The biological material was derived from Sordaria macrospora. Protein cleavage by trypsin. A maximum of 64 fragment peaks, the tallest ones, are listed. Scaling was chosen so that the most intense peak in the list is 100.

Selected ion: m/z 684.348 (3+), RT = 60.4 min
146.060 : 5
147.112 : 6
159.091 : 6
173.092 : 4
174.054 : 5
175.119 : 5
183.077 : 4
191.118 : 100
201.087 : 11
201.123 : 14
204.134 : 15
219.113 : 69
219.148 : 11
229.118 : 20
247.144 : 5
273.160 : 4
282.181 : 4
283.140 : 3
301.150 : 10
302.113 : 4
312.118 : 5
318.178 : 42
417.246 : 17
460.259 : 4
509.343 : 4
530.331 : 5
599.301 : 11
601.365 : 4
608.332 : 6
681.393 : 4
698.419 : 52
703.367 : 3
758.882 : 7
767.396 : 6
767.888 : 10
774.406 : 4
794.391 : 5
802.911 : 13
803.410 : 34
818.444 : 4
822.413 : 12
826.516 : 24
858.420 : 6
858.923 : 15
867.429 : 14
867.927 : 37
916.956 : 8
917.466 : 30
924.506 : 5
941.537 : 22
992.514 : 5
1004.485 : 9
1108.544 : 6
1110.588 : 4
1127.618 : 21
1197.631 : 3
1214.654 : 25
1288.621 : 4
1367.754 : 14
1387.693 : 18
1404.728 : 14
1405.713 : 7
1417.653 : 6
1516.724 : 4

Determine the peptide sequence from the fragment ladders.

The neutral mass of the precursor (m/z 684.348, 3+) is 2050.022 Da.

The y ladder begins at 19.018 (water plus a proton) and is read from the C-terminus:
y1 147.112: +128.094 = K
y2 204.134: +57.022 = G
y4 417.246: +213.112 = possibly G + R, or N + V
y5 530.331: +113.085 = L/I
y6 601.365: +71.034 = A
y7 698.419: +97.054 = P
y8 826.516: +128.097 = K
y9 941.537: +115.021 = D
y10 1127.618: +186.081 = W
y11 1214.654: +87.036 = S
y12 1404.728: +190.074 = W(+3.99)
Spacing between the final y ion and MH+: 646.30 = a gap (residues unknown)

The b ions, taken from the N-terminus, build up from a proton (1.007):
b2 219.113: +218.106 = possibly A + F
b3 318.178: +99.065 = V

Between the cleavages of b 318.178 and y 1404.728, by the precursor mass: 329.13 = a gap (residues unknown)

Result: <gap 218.106>V<gap 329.13>W[Trp->Kynurenin]SWDKPAL<gap 213.112>GK, incomplete where a mass is shown. Read L as L or I.

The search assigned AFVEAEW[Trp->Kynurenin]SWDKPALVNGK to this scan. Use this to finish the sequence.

- AF: calculated 218.106, observed 218.106
- EAE: calculated 329.122, observed 329.13
- VN: calculated 213.111, observed 213.112
Total: 2050.016 Da calculated, 2050.022 Da from the precursor.

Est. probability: 90%
Explained peaks: 147.112 (y1+); 159.091 (immonium W); 173.092 (internal EA-CO); 183.077 (internal EA-H2O); 191.118 (a2+); 201.087 (internal EA); 201.123 (internal VE-CO); 204.134 (y2+); 219.113 (b2+); 219.148 (internal FV-CO); 229.118 (internal VE); 247.144 (internal FV); 282.181 (internal PAL); 301.150 (y3-NH3+); 302.113 (internal WD); 318.178 (b3+); 417.246 (y4+); 530.331 (y5+); 601.365 (y6+); 681.393 (y7-NH3+); 698.419 (y7+); 758.882 (y13-NH3++); 767.396 (y13++); 794.391 (y14-NH3++); 802.911 (y14++); 826.516 (y8+); 858.420 (b15-H2O++); 858.923 (b15-NH3++); 867.429 (b15++); 916.956 (y16++); 924.506 (y9-NH3+); 941.537 (y9+); 1110.588 (y10-NH3+); 1127.618 (y10+); 1197.631 (y11-NH3+); 1214.654 (y11+); 1387.693 (y12-NH3+); 1404.728 (y12+); 1516.724 (y13-NH3+)